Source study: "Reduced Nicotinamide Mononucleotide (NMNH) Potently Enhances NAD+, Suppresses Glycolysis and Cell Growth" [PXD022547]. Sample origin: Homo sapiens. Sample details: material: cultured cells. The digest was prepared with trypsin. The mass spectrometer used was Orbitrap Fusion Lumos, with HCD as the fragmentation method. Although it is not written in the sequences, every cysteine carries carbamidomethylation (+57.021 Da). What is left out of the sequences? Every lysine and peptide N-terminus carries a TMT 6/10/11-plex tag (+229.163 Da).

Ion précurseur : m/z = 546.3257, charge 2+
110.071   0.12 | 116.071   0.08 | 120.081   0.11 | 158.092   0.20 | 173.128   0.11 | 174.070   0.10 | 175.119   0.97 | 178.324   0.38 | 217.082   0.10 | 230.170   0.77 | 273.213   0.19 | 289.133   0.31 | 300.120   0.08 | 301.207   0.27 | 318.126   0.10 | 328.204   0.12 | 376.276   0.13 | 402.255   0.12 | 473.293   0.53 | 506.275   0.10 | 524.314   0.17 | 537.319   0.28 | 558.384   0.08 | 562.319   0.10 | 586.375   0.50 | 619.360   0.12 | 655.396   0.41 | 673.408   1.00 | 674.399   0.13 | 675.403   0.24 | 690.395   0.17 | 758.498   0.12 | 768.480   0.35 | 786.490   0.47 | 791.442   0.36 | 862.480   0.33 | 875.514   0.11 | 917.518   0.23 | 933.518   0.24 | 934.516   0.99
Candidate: ATAISLMR [firm]
Calculated mass: 1090.6372 Da
Source protein: Transcription elongation factor SPT5 (SUPT5H, O00267)
Taxon: Homo sapiens
Order not shown by the fragments: none
Ions assigned: 158.092 = y1-NH3 | 175.119 = y1 | 230.170 = intact tag | 273.213 = a1 | 289.133 = y2-NH3 | 301.207 = b1 | 402.255 = b2 | 473.293 = b3 | 506.275 = y4 | 537.319 = prec-H2O^2 | 558.384 = a4 | 586.375 = b4 | 619.360 = y5 | 655.396 = b5-H2O | 673.408 = b5 | 690.395 = y6 | 758.498 = a6 | 768.480 = b6-H2O | 786.490 = b6 | 791.442 = y7